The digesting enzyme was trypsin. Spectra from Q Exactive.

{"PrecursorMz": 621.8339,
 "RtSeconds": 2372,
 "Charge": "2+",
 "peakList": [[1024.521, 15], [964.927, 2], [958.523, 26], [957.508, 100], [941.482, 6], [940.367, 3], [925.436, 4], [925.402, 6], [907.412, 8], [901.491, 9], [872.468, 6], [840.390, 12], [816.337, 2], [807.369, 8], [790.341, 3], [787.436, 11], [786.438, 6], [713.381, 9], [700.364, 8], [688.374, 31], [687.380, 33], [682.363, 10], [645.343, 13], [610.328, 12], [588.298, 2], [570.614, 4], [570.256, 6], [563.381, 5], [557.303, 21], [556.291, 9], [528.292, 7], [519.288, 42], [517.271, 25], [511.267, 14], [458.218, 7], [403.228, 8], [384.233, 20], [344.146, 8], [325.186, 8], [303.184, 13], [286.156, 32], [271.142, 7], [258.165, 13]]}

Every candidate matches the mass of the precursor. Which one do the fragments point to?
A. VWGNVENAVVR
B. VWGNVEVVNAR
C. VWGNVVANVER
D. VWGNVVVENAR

The answer is VWGNVVANVER, option C. Ion types: b and y; matched: 5 for A, 5 for B, 7 for C and 5 for D.

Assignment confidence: almost certain
Explained peaks: 258.165 is a2+; 286.156 is b2+; 403.228 is y3+; 517.271 is y4+; 528.292 is a5+; 556.291 is b5+; 687.380 is y6+; 786.438 is y7+; 957.508 is y9+